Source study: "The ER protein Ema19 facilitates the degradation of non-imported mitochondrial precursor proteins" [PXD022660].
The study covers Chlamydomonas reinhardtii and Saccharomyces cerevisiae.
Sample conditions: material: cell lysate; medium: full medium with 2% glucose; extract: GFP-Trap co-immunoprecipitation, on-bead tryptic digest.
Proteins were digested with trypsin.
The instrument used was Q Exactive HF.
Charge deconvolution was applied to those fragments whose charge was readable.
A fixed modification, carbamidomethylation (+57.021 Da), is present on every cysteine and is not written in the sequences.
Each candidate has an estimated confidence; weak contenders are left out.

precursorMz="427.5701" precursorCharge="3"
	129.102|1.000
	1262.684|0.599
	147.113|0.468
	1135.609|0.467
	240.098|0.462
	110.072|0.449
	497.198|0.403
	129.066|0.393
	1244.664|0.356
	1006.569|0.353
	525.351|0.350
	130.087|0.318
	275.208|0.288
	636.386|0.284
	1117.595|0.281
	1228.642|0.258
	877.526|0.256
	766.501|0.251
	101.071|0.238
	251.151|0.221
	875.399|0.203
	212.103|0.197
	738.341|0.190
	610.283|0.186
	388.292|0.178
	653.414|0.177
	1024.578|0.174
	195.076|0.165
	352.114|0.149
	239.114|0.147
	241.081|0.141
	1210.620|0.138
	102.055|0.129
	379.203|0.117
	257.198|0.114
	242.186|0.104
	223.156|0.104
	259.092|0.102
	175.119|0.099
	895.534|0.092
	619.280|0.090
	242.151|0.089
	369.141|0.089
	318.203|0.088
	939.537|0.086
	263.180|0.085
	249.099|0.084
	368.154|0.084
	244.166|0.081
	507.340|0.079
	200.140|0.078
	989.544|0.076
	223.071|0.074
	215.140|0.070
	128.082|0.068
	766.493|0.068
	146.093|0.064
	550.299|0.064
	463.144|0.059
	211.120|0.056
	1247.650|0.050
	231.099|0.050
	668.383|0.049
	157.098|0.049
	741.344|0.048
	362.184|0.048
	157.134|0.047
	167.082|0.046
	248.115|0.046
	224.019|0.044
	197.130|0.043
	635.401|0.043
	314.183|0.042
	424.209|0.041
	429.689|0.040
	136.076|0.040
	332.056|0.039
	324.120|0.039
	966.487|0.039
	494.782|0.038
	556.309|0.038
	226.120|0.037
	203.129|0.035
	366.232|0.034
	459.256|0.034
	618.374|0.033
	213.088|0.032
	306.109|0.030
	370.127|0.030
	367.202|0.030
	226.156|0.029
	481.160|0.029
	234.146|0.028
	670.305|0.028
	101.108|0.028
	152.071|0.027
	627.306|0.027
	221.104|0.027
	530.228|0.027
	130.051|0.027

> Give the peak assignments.
147.113 → y1
275.208 → y2
388.292 → y3
525.351 → y4
263.180 → y4^2
653.414 → y5
766.493 → y6
895.534 → y7
1024.578 → y8
129.102 → y1-H2O
130.087 → y1-NH3
257.198 → y2-H2O
507.340 → y4-H2O
636.386 → y5-NH3
877.526 → y7-H2O
1006.569 → y8-H2O
1135.609 → y9-NH3
239.114 → b2-H2O
240.098 → b2-NH3
368.154 → b3-H2O
369.141 → b3-NH3
497.198 → b4-H2O
610.283 → b5-H2O
738.341 → b6-H2O
875.399 → b7-H2O
101.071 → a1
223.156 → int HI-CO
231.099 → int EE-CO
241.081 → int EE-H2O
242.151 → int IQ
242.186 → int IK
251.151 → int HI
259.092 → int EE
101.108 → Imm-K
102.055 → Imm-E
110.072 → Imm-H

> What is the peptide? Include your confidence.
QQEEIQHIKK
Match probability: 99%
Other contenders: none

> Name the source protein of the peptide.
ABC transporter ATP-binding protein ARB1 (ARB1, P40024, Saccharomyces cerevisiae), residues 329 to 338.